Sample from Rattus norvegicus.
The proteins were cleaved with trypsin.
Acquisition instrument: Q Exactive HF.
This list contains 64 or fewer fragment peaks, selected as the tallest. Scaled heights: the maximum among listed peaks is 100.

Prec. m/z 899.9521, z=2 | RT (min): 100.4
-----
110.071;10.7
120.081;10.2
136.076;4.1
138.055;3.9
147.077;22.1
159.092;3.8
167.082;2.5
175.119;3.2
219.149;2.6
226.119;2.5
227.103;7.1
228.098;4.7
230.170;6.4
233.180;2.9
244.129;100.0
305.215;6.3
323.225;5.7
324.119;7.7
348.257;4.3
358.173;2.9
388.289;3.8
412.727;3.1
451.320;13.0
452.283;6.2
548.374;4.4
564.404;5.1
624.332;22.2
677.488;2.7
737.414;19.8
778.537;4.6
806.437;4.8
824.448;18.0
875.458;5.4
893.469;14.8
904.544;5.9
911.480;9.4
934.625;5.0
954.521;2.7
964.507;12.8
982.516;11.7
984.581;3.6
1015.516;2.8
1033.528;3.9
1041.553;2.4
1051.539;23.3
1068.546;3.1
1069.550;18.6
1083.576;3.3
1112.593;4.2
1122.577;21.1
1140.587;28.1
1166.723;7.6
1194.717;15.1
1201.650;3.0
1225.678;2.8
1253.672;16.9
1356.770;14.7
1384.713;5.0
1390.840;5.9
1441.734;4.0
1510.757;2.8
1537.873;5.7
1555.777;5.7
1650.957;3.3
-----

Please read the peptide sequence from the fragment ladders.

Neutral precursor mass: 1797.890 Da, from m/z 899.9521 at charge 2+.

y ions in order from the C-terminus, measured from water plus a proton (19.018):
y1 147.077: +128.059 = Q
y2 244.129: +97.052 = P
y3 358.173: +114.044 = N
Subtracting the last y ion from MH+: 1440.72 = a gap that this step does not resolve

b ladder as read from the N-terminus, with a proton (1.007) as the base:
b1 452.283: +451.276 = F with the terminal +304.21
b3 624.332: +172.049 = possibly D + G
b4 737.414: +113.082 = L/I
b5 824.448: +87.034 = S
b6 911.480: +87.032 = S
b7 982.516: +71.036 = A
b8 1069.550: +87.034 = S
b9 1140.587: +71.037 = A
b10 1253.672: +113.085 = L/I
b11 1384.713: +131.041 = M
b12 1441.734: +57.021 = G
b13 1555.777: +114.043 = N
Subtract the last b ion from the whole peptide (MH+, less water): 225.11 = possibly P + Q

Partial sequence: [+304.2071]-F<172.049>LSSASALMGNPQ. L = Leu or Ile.

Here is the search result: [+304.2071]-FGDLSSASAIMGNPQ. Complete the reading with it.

GD weighs 172.048, for the gap of 172.049.
Peptide mass: 1797.889 Da (calculated).

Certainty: 0.99
Marked peaks: 147.08 = y1+ | 244.13 = y2+ | 358.17 = y3+ | 452.28 = b1+ | 624.33 = b3+ | 737.41 = b4+ | 824.45 = b5+ | 911.48 = b6+ | 982.52 = b7+ | 1069.55 = b8+ | 1140.59 = b9+ | 1253.67 = b10+ | 1384.71 = b11+ | 1441.73 = b12+ | 1555.78 = b13+ | 226.12 = y2-H2O+ | 227.10 = y2-NH3+ | 806.44 = b5-H2O+ | 893.47 = b6-H2O+ | 964.51 = b7-H2O+ | 1051.54 = b8-H2O+ | 1122.58 = b9-H2O+ | 954.52 = a7+ | 1041.55 = a8+ | 1112.59 = a9+ | 1225.68 = a10+ | 120.08 = immonium F | 305.22 = whole tag